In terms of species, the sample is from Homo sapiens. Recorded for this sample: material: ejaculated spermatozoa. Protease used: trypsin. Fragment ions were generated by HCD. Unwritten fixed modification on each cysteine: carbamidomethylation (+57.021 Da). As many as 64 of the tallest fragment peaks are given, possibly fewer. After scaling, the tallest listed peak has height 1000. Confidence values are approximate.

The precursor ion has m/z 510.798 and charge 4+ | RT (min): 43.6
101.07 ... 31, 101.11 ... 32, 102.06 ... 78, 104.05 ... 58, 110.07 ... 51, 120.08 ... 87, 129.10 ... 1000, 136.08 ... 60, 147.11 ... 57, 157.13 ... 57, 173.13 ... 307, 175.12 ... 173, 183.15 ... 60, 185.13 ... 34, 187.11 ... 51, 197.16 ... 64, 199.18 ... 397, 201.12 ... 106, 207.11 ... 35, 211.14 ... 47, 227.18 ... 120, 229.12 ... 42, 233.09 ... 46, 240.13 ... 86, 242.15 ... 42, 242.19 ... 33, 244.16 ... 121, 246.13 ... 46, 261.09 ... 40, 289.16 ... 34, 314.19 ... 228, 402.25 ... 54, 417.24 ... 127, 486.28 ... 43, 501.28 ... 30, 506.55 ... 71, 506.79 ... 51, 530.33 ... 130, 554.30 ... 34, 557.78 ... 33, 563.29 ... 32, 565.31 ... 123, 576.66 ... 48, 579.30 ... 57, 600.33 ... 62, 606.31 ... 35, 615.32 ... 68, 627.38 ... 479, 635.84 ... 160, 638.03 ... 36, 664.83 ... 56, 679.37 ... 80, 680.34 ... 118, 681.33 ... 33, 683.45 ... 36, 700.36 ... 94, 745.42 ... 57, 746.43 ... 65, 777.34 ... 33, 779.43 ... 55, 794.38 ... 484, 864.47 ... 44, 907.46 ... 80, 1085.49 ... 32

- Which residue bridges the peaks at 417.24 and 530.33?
  The gap is 113.09, which matches leucine or isoleucine (L/I), residue mass 113.08.

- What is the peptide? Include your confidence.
  * KLAGLSLKEESEKPLIER | 0.99

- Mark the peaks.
  175.12,y1
417.24,y3
530.33,y4
627.38,y5
314.19,y5^2
486.28,y8^2
615.32,y10^2
679.37,y11^2
779.43,y13^2
864.47,y15^2
576.66,y15^3
600.33,y16^3
638.03,y17^3
242.19,b2
683.45,b7
606.31,y10-H2O^2
101.11,a1
506.55,precursor-NH3^4
242.15,int(LAG)
102.06,immonium E
506.79,precursor-NH3^4+i

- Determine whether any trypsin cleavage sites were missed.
  Missed cleavages: 2; C-terminal to K1 and K8.

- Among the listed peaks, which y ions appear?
  y1, y3, y4, y5, y8, y10, y11, y13, y15, y16 and y17.